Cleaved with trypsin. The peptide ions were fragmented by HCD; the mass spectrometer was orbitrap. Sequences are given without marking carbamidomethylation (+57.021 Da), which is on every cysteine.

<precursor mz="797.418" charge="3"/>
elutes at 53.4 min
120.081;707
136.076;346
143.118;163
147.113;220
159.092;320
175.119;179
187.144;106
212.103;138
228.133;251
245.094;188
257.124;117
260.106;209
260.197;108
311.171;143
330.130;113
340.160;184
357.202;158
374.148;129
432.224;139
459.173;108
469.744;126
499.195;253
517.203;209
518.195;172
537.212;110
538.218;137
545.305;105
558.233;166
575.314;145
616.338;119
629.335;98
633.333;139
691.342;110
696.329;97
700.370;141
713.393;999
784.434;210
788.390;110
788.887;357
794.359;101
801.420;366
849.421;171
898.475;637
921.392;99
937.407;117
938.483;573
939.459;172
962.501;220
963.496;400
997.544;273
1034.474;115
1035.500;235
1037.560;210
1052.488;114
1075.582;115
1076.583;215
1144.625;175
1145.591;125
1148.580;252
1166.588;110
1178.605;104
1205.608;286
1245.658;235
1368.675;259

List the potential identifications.
GLFSAVVDEQVTFVNAPALAADR
How sure: near certain

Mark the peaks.
120.081  imm(F)
143.118  a2
175.119  y1
357.202  y7++
432.224  y4
545.305  y5
575.314  b6
616.338  y6
713.393  y7
784.434  y8
801.420  y15++
898.475  y9
997.544  y10
1144.625  y11
1145.591  b11
1245.658  y12